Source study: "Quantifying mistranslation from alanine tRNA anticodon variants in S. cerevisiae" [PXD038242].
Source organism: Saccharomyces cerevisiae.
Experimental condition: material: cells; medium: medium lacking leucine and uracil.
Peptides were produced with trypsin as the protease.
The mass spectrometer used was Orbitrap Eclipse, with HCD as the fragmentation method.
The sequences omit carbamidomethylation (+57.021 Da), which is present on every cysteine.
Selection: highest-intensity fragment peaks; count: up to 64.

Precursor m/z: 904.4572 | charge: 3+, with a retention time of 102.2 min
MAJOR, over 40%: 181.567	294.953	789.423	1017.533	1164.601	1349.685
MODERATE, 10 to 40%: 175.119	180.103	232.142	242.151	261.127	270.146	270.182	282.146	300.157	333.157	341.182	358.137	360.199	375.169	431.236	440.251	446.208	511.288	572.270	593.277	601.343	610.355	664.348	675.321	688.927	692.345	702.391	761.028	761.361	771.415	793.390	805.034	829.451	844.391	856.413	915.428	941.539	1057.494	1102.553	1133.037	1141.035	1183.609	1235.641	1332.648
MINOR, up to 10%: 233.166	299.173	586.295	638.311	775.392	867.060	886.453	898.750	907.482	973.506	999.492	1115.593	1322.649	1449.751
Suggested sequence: LM[Oxidation]NAFVTIQNDVNAFIDSTK[Acetyl]AQGR
Confidence: confident
Could also be: none found
PTMs: oxidation on M2 and acetylation on K20
Elemental formula: C117H187N33O39S
Precursor mass error: +4.2 ppm
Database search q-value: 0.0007
From protein: DNA-directed RNA polymerase I subunit RPA190 (RPA190, P10964)
Location: 423-446
Protein's organism: Saccharomyces cerevisiae
Measured neutral mass: 2710.350 Da
Stretches of unproven order: L1-M2, I8-V12, I16-D17
Fragment ions:
  175.119 y1 +R
  232.142 y2 +G
  360.199 y3 +Q
  431.236 y4 +A
  601.343 y5 +K[Acetyl]
  702.391 y6 +T
  789.423 y7 +S
  1017.533 y9 +ID
  1164.601 y10 +F
  1235.641 y11 +A
  1349.685 y12 +N
  261.127 b2 +LM[Oxidation]
  375.169 b3 +N
  446.208 b4 +A
  593.277 b5 +F
  692.345 b6 +V
  793.390 b7 +T
  771.415 y7-H2O
  1332.648 y12-NH3
  675.321 b6-NH3
  664.348 a6
  242.151 internal-IQ
  333.157 internal-NAF
  358.137 internal-QND